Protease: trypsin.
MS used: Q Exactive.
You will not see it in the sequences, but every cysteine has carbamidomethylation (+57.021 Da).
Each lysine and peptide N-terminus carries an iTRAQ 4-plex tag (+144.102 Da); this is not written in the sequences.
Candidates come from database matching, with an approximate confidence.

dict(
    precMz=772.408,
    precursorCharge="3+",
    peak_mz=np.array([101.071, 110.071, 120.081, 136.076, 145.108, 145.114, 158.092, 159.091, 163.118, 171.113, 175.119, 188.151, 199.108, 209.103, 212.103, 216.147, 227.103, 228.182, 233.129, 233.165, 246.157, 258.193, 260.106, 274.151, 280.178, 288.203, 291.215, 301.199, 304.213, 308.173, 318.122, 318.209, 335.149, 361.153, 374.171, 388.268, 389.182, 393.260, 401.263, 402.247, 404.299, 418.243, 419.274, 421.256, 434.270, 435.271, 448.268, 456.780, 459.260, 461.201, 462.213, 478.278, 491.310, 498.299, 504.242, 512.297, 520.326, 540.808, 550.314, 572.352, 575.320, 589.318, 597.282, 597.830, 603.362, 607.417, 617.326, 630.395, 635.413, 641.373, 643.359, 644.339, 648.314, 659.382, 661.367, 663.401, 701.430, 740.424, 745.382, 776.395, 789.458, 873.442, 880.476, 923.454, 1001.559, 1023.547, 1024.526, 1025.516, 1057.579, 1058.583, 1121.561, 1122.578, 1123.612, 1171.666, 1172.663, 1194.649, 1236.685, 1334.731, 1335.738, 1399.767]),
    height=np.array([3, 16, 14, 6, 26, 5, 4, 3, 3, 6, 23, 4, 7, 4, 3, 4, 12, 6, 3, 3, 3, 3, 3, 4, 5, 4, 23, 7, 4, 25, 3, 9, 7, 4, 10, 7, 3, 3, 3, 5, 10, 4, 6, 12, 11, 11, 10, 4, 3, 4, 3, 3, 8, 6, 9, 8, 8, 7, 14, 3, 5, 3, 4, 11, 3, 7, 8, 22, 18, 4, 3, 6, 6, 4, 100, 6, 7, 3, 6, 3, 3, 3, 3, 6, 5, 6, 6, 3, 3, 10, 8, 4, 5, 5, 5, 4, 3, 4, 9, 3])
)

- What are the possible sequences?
  AFKPYQGNPTFDPEFIR (high, 99%)

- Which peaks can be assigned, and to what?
  101.07 -> imm(Q), 120.08 -> imm(F), 136.08 -> imm(Y), 145.11 -> cleaved tag, 158.09 -> y1-NH3, 175.12 -> y1, 188.15 -> a1, 216.15 -> b1, 274.15 -> y4-NH3++, 288.20 -> y2, 318.21 -> b3++, 374.17 -> internal-PEF, 389.18 -> internal-PYQ, 418.24 -> y3-NH3, 435.27 -> y3, 448.27 -> b5++, 461.20 -> internal-PTFD, 504.24 -> y8-NH3++, 512.30 -> b6++, 540.81 -> b7++, 589.32 -> b8-NH3++, 597.83 -> b8++, 607.42 -> a3, 635.41 -> b3, 643.36 -> y5-H2O, 644.34 -> y5-NH3, 661.37 -> y5, 776.40 -> y6, 923.45 -> y7, 1121.56 -> y9, 1194.65 -> b8

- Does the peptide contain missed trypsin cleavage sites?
  It has none.

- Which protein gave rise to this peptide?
  Dynein axonemal heavy chain 17 (Dnah17, Q69Z23), residues 3200 to 3216.

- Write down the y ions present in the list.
  y1, y2, y3, y5, y6, y7 and y9.

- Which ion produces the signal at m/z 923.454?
  The peak at m/z 923.454 is the ion y7, which here means the last 7 residues (FDPEFIR), charge 1+.